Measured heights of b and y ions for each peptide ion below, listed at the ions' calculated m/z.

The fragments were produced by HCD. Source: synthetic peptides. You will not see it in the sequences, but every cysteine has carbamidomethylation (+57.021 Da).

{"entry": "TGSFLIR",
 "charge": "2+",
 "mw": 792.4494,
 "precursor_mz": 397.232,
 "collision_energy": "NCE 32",
 "mz_array": [159.076,175.119,246.108,274.681,288.203,401.287,548.355,635.388,692.409],
 "intensity_array": [61,60,12,4,46,100,66,89,81],
 "ion": ["b2","y1","b3","y4^2","y2","y3","y4","y5","y6"]}

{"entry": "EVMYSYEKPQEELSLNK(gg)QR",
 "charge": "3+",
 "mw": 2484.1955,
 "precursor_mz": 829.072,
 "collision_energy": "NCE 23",
 "mz_array": [175.119,229.118,303.178,360.159,386.725,430.241,523.222,545.315,659.358,728.381,757.329,772.442,792.429,813.871,856.950,859.474,902.360,938.482,972.559,981.998,1063.529,1129.050,1455.755],
 "intensity_array": [3,37,6,22,4,5,6,5,20,9,9,12,14,4,18,35,4,33,11,100,72,62,6],
 "ion": ["y1","b2","y2","b3","y5^2","y6^2","b4","y3","y4","y11^2","b12^2","y5","y12^2","b13^2","y13^2","y6","b7","y14^2","y7","y15^2","y16^2","y17^2","y11"]}

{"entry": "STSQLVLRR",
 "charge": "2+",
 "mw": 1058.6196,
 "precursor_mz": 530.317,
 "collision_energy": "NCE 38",
 "mz_array": [175.119,189.087,328.732,331.220,392.761,404.178,436.277,444.304,486.801,517.262,543.373,616.330,656.457,784.515,871.547,885.515],
 "intensity_array": [100,44,5,4,11,12,30,11,16,9,16,4,15,8,12,18],
 "ion": ["y1","b2","y5^2","y2","y6^2","b4","y7^2","y3","y8^2","b5","y4","b6","y5","y6","y7","b8"]}

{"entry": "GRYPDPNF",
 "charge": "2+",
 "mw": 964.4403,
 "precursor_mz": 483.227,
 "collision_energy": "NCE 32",
 "mz_array": [166.086,214.130,280.129,295.140,343.666,377.182,400.688,474.246,589.273,686.326,800.369],
 "intensity_array": [25,6,5,3,6,16,2,1,100,8,24],
 "ion": ["y1","b2","y2","b5^2","b6^2","y3","b7^2","b4","b5","b6","b7"]}

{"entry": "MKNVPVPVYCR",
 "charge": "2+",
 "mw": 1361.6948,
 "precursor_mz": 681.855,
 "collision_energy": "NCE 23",
 "mz_array": [175.119,260.143,374.186,473.254,616.334,669.375,694.334,793.403,890.455,989.524,1103.567],
 "intensity_array": [2,14,8,46,5,7,13,3,100,8,17],
 "ion": ["y1","b2","b3","b4","y10^2","b6","y5","y6","y7","y8","y9"]}

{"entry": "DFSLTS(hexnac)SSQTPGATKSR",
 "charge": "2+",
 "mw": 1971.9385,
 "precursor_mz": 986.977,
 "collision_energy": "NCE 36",
 "mz_array": [175.119,262.151,263.103,350.135,390.246,491.294,564.266,716.405,817.453,945.511,1032.543,1119.575,1409.687],
 "intensity_array": [6,5,30,34,5,10,6,100,30,16,26,31,5],
 "ion": ["y1","y2","b2","b3","y3","y4","b5","y7","y8","y9","y10","y11","y12"]}

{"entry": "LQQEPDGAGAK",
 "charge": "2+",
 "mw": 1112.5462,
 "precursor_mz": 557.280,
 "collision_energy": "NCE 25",
 "mz_array": [147.113,242.150,308.158,370.208,403.230,436.709,499.251,500.738,615.310,744.352,872.411],
 "intensity_array": [4,72,2,12,6,9,16,15,56,27,100],
 "ion": ["y1","b2","y7^2","b3","y5","y9^2","b4","y10^2","y7","y8","y9"]}

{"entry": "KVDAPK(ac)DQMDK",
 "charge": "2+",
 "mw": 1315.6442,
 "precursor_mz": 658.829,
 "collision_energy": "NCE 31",
 "mz_array": [147.113,228.171,262.140,343.198,393.180,414.235,452.216,487.734,521.239,636.266,681.393,796.420,806.371,903.424,924.479,974.461,1055.519,1089.488,1170.546,1188.557],
 "intensity_array": [16,12,16,22,9,17,12,1,18,16,7,16,7,100,7,53,6,97,15,41],
 "ion": ["y1","b2","y2","b3","y3","b4","y7^2","y8^2","y4","y5","b6","b7","y6","y7","b8","y8","b9","y9","b10","y10"]}

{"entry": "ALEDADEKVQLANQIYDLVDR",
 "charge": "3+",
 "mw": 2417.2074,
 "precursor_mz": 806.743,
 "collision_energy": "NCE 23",
 "mz_array": [175.119,185.128,290.146,314.171,389.214,429.198,447.240,500.235,502.298,511.269,550.267,568.291,603.809,606.809,615.262,617.325,642.328,660.351,699.349,724.381,744.305,763.378,773.915,780.389,819.920,837.962,872.400,893.473,901.452,902.484,958.965,959.997,971.468,995.516,1015.507,1021.531,1053.029,1099.527,1117.550,1135.574,1206.611,1212.611,1283.648,1319.695,1397.691],
 "intensity_array": [4,29,10,8,8,7,2,10,8,5,12,13,5,17,4,18,17,4,15,3,6,61,2,100,31,5,2,45,4,9,4,14,8,11,2,14,24,13,31,21,9,10,10,3,3],
 "ion": ["y1","b2","y2","b3","y3","b4","y7^2","b5","y4","y8^2","b10^2","y9^2","y10^2","b11^2","b6","y5","b12^2","y11^2","b13^2","y12^2","b7","b14^2","y13^2","y6","b15^2","y14^2","b8","y7","b16^2","y15^2","b17^2","y16^2","b9","y17^2","b18^2","y8","y18^2","b10","y19^2","y9","y10","b11","b12","y11","b13"]}

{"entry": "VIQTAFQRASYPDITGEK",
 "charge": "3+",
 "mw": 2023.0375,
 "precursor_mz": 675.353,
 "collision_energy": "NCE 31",
 "mz_array": [147.113,213.160,276.155,333.177,341.218,380.198,434.225,442.266,461.729,547.309,618.815,662.336,682.844,756.378,759.388,791.897,842.420,906.450,922.452,962.992,1009.484,1080.521,1236.622],
 "intensity_array": [9,20,3,13,7,10,16,1,1,15,4,3,6,22,27,26,67,100,5,9,3,2,1],
 "ion": ["y1","b2","y2","y3","b3","y7^2","y4","b4","y8^2","y5","y11^2","y6","y12^2","y13^2","y7","y14^2","y15^2","y16^2","y8","y17^2","y9","y10","y11"]}

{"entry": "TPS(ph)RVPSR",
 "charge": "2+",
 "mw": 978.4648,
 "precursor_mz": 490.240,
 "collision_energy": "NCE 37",
 "mz_array": [175.119,199.108,307.690,359.204,458.272],
 "intensity_array": [100,37,72,96,58],
 "ion": ["y1","b2","y5^2","y3","y4"]}

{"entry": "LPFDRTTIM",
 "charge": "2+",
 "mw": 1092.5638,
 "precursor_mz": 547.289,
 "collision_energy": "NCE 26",
 "mz_array": [150.058,211.144,263.142,416.222,442.221,472.764,490.747,621.339,736.366,831.436,883.434,944.520,980.487],
 "intensity_array": [14,8,5,13,2,12,100,2,8,16,31,12,22],
 "ion": ["y1","b2","y2","b7^2","y7^2","b8^2","y8^2","y5","y6","b7","y7","b8","y8"]}

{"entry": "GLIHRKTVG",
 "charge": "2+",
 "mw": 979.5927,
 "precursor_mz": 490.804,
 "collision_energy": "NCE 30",
 "mz_array": [171.113,175.108,349.209,353.230,403.753,404.250,405.751,421.256,453.288,462.293,560.352,697.410,705.452,810.494],
 "intensity_array": [20,10,52,32,52,31,100,10,67,14,31,93,11,43],
 "ion": ["b2","y2","y6^2","b6^2","b7^2","y4","y7^2","b4","b8^2","y8^2","y5","y6","b6","y7"]}